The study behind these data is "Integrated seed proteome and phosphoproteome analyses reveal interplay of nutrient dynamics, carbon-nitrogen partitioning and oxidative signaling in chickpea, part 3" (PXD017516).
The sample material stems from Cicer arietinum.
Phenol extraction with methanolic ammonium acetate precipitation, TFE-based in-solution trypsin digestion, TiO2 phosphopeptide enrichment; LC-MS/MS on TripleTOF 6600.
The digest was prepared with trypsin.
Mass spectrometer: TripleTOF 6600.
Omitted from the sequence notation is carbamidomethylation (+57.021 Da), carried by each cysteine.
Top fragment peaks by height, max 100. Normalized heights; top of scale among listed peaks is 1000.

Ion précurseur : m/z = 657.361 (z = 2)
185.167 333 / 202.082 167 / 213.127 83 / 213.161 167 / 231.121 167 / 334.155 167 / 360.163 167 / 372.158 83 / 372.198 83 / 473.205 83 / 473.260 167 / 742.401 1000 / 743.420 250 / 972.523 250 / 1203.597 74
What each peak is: 742.401 y6 | 972.523 y8 +MV | 213.161 b2 +LV | 185.167 a2
Best candidate: LVEMVPEELVR (prob. 90%)
Modifications: none
Calculated mass: 1312.7061 Da
Share of listed intensity explained: 54%
Backbone bonds with an ion: 3 of 10
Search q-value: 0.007
From protein: Uncharacterized protein LOC101512233 (LOC101512233, A0A1S2YKH9)
Organism: Cicer arietinum